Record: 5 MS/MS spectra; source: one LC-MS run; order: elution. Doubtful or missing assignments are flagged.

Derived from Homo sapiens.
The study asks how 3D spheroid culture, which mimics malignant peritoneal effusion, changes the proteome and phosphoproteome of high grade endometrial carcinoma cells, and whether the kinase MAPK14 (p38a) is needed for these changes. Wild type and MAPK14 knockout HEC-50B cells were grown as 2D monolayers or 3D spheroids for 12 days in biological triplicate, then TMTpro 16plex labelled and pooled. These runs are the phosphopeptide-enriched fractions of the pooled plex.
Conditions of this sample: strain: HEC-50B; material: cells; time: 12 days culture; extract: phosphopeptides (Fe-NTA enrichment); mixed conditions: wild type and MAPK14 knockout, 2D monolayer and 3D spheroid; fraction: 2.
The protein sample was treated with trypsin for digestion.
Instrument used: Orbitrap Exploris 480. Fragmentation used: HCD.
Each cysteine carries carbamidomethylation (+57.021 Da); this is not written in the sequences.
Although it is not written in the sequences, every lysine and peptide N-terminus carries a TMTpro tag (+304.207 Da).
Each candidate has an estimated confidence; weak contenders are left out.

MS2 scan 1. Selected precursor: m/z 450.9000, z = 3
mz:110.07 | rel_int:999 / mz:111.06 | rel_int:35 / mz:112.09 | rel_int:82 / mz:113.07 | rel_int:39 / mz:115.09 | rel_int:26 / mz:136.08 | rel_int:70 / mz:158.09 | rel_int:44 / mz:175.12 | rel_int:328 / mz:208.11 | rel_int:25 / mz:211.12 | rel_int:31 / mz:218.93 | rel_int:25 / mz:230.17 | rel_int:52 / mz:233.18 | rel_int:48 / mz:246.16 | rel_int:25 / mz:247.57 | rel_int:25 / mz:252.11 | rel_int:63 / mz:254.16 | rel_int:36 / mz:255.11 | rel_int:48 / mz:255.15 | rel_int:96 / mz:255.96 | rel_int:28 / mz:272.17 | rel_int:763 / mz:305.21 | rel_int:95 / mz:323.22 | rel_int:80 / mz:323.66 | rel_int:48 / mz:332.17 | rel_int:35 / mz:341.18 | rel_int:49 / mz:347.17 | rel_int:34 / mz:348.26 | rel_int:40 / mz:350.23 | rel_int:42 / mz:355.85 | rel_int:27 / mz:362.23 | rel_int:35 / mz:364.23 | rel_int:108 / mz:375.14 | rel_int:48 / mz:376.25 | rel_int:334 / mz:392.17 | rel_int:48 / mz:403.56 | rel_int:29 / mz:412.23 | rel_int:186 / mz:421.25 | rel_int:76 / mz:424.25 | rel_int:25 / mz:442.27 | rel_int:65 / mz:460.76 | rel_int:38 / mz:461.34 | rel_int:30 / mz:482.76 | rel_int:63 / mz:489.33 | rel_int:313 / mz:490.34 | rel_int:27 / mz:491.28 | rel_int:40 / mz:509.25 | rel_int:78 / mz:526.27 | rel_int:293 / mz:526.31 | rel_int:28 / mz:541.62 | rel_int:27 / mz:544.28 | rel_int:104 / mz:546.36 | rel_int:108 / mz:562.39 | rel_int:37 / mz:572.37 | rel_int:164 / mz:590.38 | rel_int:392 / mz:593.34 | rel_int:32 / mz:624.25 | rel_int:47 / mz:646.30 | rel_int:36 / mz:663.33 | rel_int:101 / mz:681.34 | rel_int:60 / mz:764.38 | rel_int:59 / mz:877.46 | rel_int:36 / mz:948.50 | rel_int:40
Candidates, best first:
1. ALTHNGT(+79.97)PR (99%)
Chemical formula: C48[13C]7H93N16[15N]2O19P | Theoretical neutral mass: 1349.6778 Da | Species: Homo sapiens
Identified fragments: 175.12 -> y(1), 272.17 -> y(2), 624.25 -> y(5), 376.25 -> b(1), 489.33 -> b(2), 590.38 -> b(3), 364.23 -> b(4) 2+, 421.25 -> b(5) 2+, 158.09 -> y(1)-NH3, 254.16 -> y(2)-H2O, 255.15 -> y(2)-NH3, 412.23 -> y(4)-H3PO4, 526.27 -> y(5)-H3PO4, 663.33 -> y(6)-H3PO4, 332.17 -> y(6)-H3PO4 2+, 764.38 -> y(7)-H3PO4, 877.46 -> y(8)-H3PO4, 572.37 -> b(3)-H2O, 491.28 -> b(7)-H3PO4 2+, 348.26 -> a(1), 461.34 -> a(2), 562.39 -> a(3), 252.11 -> internal HN, 110.07 -> Imm-H, 112.09 -> Imm-R-NH3, 305.21 -> whole tag

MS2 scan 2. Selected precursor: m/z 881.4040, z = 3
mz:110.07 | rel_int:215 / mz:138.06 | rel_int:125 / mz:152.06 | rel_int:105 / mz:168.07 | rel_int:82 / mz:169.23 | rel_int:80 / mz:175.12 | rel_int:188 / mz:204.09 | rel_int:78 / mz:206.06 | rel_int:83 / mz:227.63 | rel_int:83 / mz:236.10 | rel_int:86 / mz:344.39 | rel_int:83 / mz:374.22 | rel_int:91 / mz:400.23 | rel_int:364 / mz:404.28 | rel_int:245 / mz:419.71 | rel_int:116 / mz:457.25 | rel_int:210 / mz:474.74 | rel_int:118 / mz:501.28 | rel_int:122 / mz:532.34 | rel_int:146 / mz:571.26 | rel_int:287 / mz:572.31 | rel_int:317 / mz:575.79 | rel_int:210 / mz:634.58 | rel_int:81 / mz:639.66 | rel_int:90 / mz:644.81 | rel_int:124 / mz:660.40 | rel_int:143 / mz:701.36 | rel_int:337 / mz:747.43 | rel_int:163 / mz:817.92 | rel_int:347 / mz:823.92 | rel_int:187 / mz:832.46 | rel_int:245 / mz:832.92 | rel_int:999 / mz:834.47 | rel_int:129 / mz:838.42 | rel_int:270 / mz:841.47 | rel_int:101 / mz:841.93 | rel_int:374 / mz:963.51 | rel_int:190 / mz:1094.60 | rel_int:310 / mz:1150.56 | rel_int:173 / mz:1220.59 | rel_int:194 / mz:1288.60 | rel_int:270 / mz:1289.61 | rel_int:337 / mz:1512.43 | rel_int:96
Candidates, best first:
1. VQQSSESSTSS(+79.97)PSQHEATPGAR (65%)
2. VQQSSESS(+79.97)TSSPSQHEATPGAR (10%)
3. VQQSSES(+79.97)STSSPSQHEATPGAR (10%)
4. VQQSSESSTS(+79.97)SPSQHEATPGAR (5%)
Identified fragments (top candidate): 175.12 -> y(1), 400.23 -> y(4), 501.28 -> y(5), 572.31 -> y(6), 701.36 -> y(7), 838.42 -> y(8), 419.71 -> y(8) 2+, 1150.56 -> y(11), 575.79 -> y(11) 2+, 404.28 -> b(1), 532.34 -> b(2), 660.40 -> b(3), 747.43 -> b(4), 834.47 -> b(5), 963.51 -> b(6), 474.74 -> y(9)-H2O 2+, 110.07 -> Imm-H

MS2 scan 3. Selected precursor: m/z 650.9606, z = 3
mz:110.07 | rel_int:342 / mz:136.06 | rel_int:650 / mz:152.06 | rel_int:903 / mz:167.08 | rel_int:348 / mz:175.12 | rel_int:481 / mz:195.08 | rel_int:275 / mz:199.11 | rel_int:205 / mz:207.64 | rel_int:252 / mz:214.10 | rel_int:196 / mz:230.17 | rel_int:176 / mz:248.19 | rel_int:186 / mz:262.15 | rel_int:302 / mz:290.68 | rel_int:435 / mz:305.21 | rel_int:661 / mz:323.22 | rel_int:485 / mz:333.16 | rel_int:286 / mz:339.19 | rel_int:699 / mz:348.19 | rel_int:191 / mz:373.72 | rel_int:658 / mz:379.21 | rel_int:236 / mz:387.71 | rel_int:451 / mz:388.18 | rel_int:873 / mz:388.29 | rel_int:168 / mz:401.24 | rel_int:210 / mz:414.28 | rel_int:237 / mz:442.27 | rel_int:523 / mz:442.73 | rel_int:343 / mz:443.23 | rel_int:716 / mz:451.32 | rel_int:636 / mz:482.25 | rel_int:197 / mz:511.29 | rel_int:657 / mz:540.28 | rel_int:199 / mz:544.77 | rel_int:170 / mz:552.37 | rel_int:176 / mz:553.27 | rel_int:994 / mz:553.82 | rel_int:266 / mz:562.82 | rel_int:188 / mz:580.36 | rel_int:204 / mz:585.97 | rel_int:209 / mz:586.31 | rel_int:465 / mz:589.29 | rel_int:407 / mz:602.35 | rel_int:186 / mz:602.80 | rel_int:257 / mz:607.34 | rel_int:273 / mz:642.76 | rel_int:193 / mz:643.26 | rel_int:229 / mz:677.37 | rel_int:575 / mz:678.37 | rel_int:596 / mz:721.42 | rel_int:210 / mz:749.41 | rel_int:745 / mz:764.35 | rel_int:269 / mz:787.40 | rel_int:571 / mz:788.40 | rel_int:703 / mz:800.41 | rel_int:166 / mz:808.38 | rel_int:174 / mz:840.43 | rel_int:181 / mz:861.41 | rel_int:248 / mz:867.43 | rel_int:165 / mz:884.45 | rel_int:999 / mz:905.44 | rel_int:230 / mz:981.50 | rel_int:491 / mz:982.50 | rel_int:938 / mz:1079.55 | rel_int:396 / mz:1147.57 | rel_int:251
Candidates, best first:
1. HS(+79.97)PS(+79.97)PPPPTPTESR (99%)
Chemical formula: C72[13C]7H126N20[15N]2O31P2 | Theoretical neutral mass: 1949.8610 Da | Species: Homo sapiens
Identified fragments: 175.12 -> y(1), 262.15 -> y(2), 589.29 -> y(5), 787.40 -> y(7), 884.45 -> y(8), 442.73 -> y(8) 2+, 981.50 -> y(9), 442.27 -> b(1), 867.43 -> y(8)-NH3, 482.25 -> y(9)-H2O 2+, 1147.57 -> y(11)-H3PO4, 511.29 -> b(2)-H3PO4, 388.18 -> b(4)-H3PO4 2+, 414.28 -> a(1), 110.07 -> Imm-H, 305.21 -> whole tag

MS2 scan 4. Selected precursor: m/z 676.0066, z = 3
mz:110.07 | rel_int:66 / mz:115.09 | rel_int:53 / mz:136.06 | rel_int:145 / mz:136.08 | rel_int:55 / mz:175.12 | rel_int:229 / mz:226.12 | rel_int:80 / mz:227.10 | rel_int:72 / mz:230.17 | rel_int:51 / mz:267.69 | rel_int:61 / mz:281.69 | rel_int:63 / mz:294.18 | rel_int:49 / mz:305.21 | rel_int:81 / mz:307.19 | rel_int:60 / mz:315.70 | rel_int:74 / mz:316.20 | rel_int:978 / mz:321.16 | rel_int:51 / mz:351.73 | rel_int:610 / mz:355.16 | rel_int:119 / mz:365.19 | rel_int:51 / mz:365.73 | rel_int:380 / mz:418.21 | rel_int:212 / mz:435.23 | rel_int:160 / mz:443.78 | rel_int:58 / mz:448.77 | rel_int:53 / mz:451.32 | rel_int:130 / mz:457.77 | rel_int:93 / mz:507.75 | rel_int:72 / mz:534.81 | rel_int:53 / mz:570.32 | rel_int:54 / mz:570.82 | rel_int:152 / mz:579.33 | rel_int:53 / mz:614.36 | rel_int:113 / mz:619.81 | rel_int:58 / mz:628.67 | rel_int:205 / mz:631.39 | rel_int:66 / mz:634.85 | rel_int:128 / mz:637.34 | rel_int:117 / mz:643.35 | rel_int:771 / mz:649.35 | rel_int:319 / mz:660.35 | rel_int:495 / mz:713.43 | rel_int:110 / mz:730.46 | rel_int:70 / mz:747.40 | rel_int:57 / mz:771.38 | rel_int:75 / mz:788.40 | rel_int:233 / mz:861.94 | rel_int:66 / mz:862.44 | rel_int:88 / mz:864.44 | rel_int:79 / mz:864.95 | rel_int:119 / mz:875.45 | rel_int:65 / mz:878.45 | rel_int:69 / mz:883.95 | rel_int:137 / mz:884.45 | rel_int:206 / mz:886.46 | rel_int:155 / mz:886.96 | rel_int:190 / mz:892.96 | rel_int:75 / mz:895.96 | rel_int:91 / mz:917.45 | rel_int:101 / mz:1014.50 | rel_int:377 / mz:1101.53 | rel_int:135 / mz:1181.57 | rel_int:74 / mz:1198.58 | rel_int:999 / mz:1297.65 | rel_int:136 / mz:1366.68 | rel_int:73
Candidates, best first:
1. RTS(+79.97)VPSPEQPQPYR (95%)
Chemical formula: C79[13C]7H138N23[15N]2O29P | Theoretical neutral mass: 2025.0005 Da | Species: Homo sapiens
Identified fragments: 175.12 -> y(1), 435.23 -> y(3), 660.35 -> y(5), 788.40 -> y(6), 917.45 -> y(7), 1014.50 -> y(8), 507.75 -> y(8) 2+, 1101.53 -> y(9), 1198.58 -> y(10), 1297.65 -> y(11), 281.69 -> b(2) 2+, 365.19 -> b(3) 2+, 619.81 -> b(8) 2+, 1366.68 -> b(9), 321.16 -> y(2)-NH3, 418.21 -> y(3)-NH3, 771.38 -> y(6)-NH3, 1181.57 -> y(10)-NH3, 631.39 -> b(3)-H3PO4, 316.20 -> b(3)-H3PO4 2+, 730.46 -> b(4)-H3PO4, 365.73 -> b(4)-H3PO4 2+, 457.77 -> b(6)-H3PO4 2+, 570.82 -> b(8)-H3PO4 2+, 634.85 -> b(9)-H3PO4 2+, 747.40 -> b(11)-H3PO4 2+, 643.35 -> precursor-H3PO4 3+, 226.12 -> internal QP, 227.10 -> internal PE, 355.16 -> internal PEQ, 136.08 -> Imm-Y, 305.21 -> whole tag

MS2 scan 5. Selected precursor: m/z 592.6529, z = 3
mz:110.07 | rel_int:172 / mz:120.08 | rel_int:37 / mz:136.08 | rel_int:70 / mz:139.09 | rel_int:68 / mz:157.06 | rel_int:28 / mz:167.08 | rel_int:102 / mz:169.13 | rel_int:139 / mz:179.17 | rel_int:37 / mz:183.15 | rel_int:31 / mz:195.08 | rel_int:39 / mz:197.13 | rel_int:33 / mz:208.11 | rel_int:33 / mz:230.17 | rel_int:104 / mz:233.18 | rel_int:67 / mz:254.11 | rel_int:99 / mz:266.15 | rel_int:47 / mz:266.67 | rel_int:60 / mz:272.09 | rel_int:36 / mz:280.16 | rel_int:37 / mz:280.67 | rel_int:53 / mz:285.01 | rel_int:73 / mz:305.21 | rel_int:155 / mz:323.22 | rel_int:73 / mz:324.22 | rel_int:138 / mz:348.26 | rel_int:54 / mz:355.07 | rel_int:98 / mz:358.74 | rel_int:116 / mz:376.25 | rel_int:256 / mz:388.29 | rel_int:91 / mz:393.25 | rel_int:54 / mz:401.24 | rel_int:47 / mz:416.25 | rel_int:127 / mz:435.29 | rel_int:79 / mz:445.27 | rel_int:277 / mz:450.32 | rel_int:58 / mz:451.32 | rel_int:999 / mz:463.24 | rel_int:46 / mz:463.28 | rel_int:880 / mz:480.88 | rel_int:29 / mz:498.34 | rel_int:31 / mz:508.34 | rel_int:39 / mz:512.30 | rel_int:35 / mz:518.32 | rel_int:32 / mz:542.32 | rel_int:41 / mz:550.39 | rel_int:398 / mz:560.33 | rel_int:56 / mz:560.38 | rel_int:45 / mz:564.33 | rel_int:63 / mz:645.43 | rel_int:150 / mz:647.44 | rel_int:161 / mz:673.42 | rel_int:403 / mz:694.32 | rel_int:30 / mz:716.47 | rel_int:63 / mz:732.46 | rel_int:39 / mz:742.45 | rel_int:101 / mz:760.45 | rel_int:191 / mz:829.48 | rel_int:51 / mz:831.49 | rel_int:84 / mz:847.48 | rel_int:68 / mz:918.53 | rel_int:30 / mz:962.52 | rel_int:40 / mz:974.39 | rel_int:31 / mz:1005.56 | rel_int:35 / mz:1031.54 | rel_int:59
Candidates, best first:
1. ASPLSSDS(+79.97)PVK (99%)
Chemical formula: C62[13C]14H129N14[15N]4O27P | Theoretical neutral mass: 1774.9363 Da | Species: Homo sapiens
Identified fragments: 451.32 -> y(1), 550.39 -> y(2), 647.44 -> y(3), 324.22 -> y(3) 2+, 376.25 -> b(1), 463.28 -> b(2), 560.33 -> b(3), 673.42 -> b(4), 760.45 -> b(5), 847.48 -> b(6), 962.52 -> b(7), 716.47 -> y(4)-H3PO4, 358.74 -> y(4)-H3PO4 2+, 831.49 -> y(5)-H3PO4, 416.25 -> y(5)-H3PO4 2+, 918.53 -> y(6)-H3PO4, 1005.56 -> y(7)-H3PO4, 445.27 -> b(2)-H2O, 542.32 -> b(3)-H2O, 742.45 -> b(5)-H2O, 829.48 -> b(6)-H2O, 1031.54 -> b(8)-H3PO4, 348.26 -> a(1), 435.29 -> a(2), 645.43 -> a(4), 732.46 -> a(5), 169.13 -> internal PV-CO, 197.13 -> internal PV, 305.21 -> whole tag